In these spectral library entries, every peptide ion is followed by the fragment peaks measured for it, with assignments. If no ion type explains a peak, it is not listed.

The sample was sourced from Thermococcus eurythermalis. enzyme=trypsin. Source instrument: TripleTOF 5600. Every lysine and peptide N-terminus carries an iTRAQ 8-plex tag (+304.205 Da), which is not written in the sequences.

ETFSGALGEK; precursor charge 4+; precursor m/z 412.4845
- 102.0533 (12) [imm. E]
- 216.0975 (17) [internal SGA]
- 305.2104 (43) [whole tag]
- 319.1945 (8) [y3++]
- 363.1607 (7) [internal FSGA]
- 406.2509 (13) [a1]
- 434.2552 (100) [b1]
- 434.2818 (8) [y1-NH3]
- 451.3115 (82) [y1]
- 517.3010 (14) [b2-H2O]
- 535.3132 (12) [b2]
- 562.3577 (9) [y2-H2O]
- 580.3835 (7) [y2]
- 637.3902 (30) [y3]
- 682.3453 (7) [b3]
- 751.3951 (9) [b4-H2O]
- 808.4359 (14) [b5-H2O]
- 826.4261 (11) [b5]
- 879.4516 (12) [b6-H2O]
- 897.4641 (10) [b6]
Probability correct: 0.99